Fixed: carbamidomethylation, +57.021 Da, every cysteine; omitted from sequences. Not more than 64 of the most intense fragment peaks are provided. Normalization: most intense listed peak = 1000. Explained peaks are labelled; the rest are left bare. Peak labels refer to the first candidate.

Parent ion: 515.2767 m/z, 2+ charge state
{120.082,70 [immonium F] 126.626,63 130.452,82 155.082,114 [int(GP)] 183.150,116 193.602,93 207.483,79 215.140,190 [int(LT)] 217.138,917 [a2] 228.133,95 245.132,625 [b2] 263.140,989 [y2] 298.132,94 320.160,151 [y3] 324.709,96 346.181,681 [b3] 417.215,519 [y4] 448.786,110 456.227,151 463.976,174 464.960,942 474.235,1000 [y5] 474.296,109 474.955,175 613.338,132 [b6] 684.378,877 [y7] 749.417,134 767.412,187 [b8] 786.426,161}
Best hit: MLTPLGPGPF (0.99)
Modified residues: none
Formula: C49H76N10O12S
Monoisotopic mass: 1028.5365 Da
Precursor mass error: +2.3 ppm
Backbone bonds with an ion: 6 of 9
Source protein: Ephrin type-A receptor 1 (EPHA1, P21709)
Order not fixed by the main ion series: M1-L2, P4-L5, P9-F10

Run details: Sample organism: Homo sapiens. The peptide ions were fragmented by HCD.